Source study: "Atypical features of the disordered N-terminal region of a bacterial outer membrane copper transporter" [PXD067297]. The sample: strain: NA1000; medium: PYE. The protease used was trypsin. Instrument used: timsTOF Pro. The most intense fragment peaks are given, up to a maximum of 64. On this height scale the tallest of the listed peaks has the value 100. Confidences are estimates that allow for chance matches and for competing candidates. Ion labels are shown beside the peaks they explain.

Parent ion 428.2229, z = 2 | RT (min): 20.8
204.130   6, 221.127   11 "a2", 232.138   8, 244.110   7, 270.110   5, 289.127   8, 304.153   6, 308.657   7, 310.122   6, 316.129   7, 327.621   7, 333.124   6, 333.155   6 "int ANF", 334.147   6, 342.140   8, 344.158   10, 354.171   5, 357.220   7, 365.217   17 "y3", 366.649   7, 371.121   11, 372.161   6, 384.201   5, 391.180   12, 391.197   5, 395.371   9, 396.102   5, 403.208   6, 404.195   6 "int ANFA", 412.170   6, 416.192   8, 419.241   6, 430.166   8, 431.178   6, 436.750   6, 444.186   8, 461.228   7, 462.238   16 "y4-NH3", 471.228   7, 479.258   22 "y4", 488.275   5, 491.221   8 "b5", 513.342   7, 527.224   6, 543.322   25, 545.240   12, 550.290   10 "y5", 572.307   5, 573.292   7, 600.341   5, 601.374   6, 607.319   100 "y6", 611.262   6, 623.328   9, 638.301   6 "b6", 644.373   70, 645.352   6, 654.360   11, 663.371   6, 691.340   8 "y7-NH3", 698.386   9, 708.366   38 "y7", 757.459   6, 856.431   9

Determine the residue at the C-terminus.
K, lysine.

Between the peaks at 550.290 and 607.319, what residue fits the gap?
The distance between the peaks is 57.029, which fits the residue mass of glycine (G), 57.021.

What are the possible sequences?
FTGANFAK, firm

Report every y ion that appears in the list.
y3, y4, y5, y6 and y7.

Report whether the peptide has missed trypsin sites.
None.

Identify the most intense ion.
The peak at m/z 607.319 is y6: the last 6 residues (GANFAK), charge 1+.

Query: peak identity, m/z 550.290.
Peak m/z 550.290 -> y5: the last 5 residues (ANFAK), charge 1+.